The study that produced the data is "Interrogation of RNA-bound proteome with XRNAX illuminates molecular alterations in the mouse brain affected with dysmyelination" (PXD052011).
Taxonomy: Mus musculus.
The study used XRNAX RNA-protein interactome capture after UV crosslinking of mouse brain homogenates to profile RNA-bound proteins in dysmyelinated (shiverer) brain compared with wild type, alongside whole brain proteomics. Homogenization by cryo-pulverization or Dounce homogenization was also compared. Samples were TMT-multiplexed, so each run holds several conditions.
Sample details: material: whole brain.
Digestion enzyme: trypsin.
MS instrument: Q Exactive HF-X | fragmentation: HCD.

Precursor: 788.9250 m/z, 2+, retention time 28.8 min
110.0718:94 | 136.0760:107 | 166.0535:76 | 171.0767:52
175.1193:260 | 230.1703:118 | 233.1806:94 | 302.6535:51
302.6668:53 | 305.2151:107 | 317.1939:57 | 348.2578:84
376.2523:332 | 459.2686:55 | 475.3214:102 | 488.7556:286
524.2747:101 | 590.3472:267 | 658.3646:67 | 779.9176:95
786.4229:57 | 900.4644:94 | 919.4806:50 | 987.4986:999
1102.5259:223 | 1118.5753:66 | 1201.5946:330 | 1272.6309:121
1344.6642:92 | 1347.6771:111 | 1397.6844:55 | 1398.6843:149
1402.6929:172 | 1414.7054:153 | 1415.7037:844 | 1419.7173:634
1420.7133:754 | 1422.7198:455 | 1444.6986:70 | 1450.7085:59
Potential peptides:
- (tmtpro)-AVDSGGQGAAAAAAR - very high, 99%
Mods: a TMTpro tag on the N-terminus
Intensity explained: 41%
Cleavages seen: 9 of 14
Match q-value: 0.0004
Protein: Ubiquitin carboxyl-terminal hydrolase MINDY-2 (Mindy2, Q6PDI6)
Neutral mass: 1575.835 Da
Residues the ladder does not order: G8-A10
Matched peaks:
175.1193 y1
305.2151 whole tag
317.1939 y3
348.2578 a1
376.2523 b1
459.2686 y5
475.3214 b2
590.3472 b3
658.3646 y8
779.9176 precursor-H2O++
786.4229 y9
900.4644 y11
919.4806 b7
987.4986 y12
1102.5259 y13
1118.5753 b10
1201.5946 y14